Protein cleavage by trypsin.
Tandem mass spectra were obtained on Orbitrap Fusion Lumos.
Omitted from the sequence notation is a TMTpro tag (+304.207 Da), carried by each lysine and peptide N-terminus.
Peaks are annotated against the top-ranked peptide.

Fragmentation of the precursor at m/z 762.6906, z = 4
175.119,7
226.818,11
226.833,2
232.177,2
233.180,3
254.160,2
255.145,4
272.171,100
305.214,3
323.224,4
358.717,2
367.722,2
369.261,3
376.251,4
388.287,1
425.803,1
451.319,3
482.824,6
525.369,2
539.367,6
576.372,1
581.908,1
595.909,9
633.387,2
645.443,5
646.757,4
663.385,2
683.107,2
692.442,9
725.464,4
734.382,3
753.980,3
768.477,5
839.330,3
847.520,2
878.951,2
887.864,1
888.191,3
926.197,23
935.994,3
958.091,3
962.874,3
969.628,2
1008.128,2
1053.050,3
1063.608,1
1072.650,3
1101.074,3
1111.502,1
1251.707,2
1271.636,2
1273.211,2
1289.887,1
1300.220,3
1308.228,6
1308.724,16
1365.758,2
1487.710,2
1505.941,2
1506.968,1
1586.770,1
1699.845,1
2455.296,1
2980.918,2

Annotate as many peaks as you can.
- 175.119: y(1)
- 254.160: y(2)-18
- 255.145: y(2)-17
- 272.171: y(2)
- 305.214: tag ion
- 369.261: b(1)^2+
- 425.803: b(2)^2+
- 482.824: b(3)^2+
- 539.367: b(4)^2+
- 595.909: b(5)^2+
- 645.443: b(6)^2+
- 646.757: b(9)^3+
- 692.442: b(10)^3+
- 725.464: b(11)^3+
- 768.477: b(12)^3+
- 926.197: b(16)^3+
- 969.628: b(9)^2+
- 1289.887: b(6)
- 1505.941: b(8)

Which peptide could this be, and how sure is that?
KLNLLVTDKHVEGWDDPR
Match confidence: high

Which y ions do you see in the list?
y1 and y2.

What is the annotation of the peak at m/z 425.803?
m/z 425.803 is b(2)^2+: the first 2 residues (KL), charge 2+.

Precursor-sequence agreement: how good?
The calculated value is m/z 762.6919, and the resulting error is -1.7 ppm.